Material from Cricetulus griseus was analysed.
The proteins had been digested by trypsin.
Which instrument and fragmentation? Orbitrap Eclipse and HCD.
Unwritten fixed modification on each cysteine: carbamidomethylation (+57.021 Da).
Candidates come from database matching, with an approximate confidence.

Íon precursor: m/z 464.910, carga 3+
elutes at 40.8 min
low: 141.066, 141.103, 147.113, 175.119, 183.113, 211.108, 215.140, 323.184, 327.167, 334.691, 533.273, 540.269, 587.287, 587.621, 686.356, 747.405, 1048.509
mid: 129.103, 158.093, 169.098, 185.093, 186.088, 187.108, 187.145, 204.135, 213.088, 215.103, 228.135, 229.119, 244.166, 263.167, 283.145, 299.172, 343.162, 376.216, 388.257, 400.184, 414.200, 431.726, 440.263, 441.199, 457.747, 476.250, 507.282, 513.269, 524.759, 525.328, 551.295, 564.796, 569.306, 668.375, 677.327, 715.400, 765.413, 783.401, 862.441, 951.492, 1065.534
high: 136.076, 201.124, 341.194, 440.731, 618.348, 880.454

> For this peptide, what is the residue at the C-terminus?
Lysine, i.e. K.

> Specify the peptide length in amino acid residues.
It has 13 residues.

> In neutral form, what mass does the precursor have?
A neutral mass of 1391.708 Da follows from (m/z − 1.00728) × 3.

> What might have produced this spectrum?
VDINAPDVEVHGK, probability 99%

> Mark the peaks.
880.45 y8, 440.73 y8²⁺, 201.12 int DI-CO, 341.19 y3, 783.40 y7, 215.10 b2, 228.14 int IN, 343.16 int DIN, 668.38 y6, 569.31 y5, 187.11 a2, 951.49 y9, 158.09 int NA-CO, 440.26 y4, 169.10 int AP, 476.25 y9²⁺, 213.09 int PD, 229.12 int DI, 186.09 int NA, 1065.53 y10, 204.14 y2, 414.20 int DINA, 677.33 int PDVEVH, 299.17 int INA, 129.10 y1-H2O, 513.27 b5, 431.73 y8-H2O²⁺, 862.44 y8-H2O, 185.09 int PD-CO, 524.76 y10-NH3²⁺, 441.20 int PDVE, 551.30 y5-H2O, 540.27 int PDVEV, 141.10 int AP-CO, 533.27 y10²⁺, 323.18 y3-H2O, 1048.51 y10-NH3, 147.11 y1, 334.69 y6²⁺